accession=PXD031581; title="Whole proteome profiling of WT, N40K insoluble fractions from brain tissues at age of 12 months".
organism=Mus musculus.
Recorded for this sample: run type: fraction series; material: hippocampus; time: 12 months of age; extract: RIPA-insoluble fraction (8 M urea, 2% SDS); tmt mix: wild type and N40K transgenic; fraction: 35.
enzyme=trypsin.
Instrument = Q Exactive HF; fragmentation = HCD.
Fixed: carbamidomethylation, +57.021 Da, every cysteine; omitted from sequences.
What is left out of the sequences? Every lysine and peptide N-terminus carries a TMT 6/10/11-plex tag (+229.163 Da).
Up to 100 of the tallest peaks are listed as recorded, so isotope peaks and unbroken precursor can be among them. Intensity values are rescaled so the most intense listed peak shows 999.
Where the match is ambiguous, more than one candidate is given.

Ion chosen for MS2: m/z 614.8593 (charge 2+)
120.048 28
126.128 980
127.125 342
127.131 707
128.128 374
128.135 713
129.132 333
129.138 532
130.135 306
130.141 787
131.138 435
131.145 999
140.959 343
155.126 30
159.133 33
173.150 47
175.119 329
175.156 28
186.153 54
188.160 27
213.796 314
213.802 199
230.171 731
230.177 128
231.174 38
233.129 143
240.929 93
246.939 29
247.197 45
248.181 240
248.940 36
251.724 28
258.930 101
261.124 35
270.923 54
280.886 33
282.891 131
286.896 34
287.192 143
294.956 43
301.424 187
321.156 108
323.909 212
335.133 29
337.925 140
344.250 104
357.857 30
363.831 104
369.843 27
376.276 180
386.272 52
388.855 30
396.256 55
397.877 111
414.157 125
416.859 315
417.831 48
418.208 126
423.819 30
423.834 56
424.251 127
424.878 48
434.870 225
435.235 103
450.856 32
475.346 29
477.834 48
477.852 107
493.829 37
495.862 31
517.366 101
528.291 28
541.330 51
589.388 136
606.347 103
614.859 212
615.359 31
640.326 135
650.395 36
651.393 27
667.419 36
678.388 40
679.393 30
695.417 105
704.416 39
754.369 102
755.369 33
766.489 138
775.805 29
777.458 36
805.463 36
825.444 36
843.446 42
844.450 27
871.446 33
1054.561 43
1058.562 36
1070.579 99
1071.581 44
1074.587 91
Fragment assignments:
126.128 tag reporter
127.125 tag reporter
127.131 tag reporter
128.128 tag reporter
128.135 tag reporter
129.132 tag reporter
129.138 tag reporter
130.135 tag reporter
130.141 tag reporter
131.138 tag reporter
131.145 tag reporter
230.171 tag ion
231.174 tag ion isotope
287.192 b1
376.276 y1
396.256 a2
424.251 b2
475.346 y2
589.388 y3
606.347 parent-NH3++
614.859 parent++
615.359 parent++ isotope
640.326 b4
704.416 y4
754.369 b5
755.369 b5 isotope
805.463 y5
Candidate: GHTDNVK, probability 0.90
Chemical formula: C47[13C]8H91N13[15N]2O16
Theoretical neutral mass: 1227.6977 Da
Error: +5.1 ppm
Matched intensity: 58%
Bonds covered: 6 of 6
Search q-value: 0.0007
Taxon: Mus musculus
Measured neutral mass: 1227.704 Da